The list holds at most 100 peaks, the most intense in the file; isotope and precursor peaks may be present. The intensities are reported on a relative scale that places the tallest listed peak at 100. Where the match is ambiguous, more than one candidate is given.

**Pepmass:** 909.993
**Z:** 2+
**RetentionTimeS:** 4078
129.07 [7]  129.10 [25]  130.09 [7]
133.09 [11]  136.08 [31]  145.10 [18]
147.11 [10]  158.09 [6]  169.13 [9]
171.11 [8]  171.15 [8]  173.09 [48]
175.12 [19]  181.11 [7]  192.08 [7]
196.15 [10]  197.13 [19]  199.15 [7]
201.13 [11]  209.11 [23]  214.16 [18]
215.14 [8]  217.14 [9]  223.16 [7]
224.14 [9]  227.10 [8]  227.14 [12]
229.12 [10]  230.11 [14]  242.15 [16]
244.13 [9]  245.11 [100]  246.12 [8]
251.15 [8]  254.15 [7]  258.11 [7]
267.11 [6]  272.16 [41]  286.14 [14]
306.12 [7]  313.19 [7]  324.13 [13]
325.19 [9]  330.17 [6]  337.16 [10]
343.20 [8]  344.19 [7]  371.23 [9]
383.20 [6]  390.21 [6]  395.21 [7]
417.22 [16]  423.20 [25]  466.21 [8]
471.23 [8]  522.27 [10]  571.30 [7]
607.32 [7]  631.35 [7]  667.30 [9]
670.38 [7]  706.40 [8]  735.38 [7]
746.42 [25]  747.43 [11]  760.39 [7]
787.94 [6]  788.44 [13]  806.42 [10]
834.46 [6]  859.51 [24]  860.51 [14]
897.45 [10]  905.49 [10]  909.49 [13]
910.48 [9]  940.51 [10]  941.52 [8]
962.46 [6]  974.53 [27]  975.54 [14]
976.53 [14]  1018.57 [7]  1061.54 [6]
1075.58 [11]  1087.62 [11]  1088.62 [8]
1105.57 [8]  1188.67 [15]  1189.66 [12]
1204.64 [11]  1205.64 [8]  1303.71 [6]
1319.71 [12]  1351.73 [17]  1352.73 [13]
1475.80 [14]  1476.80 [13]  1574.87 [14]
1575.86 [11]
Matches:
  TAVVEGLAQAIVHGEVPE 99%
Chemical formula: C80H131N21O27 | Intensity explained: 35% | Bond coverage: 9 of 17 | Protein: ATP-dependent Clp protease ATP-binding subunit ClpC1 (clpC1, A0R574) | Location: 223-240 | Cleavage: one end was not made by the enzyme | Order not shown by the fragments: T1-A2, G6-L7, A8-A10, I11-V12, H13-E15, P17-E18
Explained peaks:
245.11: y2
344.19: y3
667.30: y6
1319.71: y13
173.09: b2
272.16: b3
371.23: b4
670.38: b7
940.51: b10
1475.80: b15
1574.87: b16
787.94: b16++
227.10: y2-H2O
1061.54: y10-NH3
254.15: b3-H2O
145.10: a2
242.15: int GLA
286.14: int VEG
306.12: int HGE-H2O
313.19: int LAQ
324.13: int HGE
383.20: int GEVP
423.20: int VHGE
246.12: y2 isotope
941.52: b10 isotope
1476.80: b15 isotope
1575.86: b16 isotope

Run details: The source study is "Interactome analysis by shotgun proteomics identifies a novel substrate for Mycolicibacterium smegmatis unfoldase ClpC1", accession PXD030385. Species: Mycolicibacterium smegmatis MC2 155. Conditions of this sample: strain: MC2155; treatment: anti-FLAG co-immunoprecipitation. Digest: trypsin. Spectra from Q Exactive.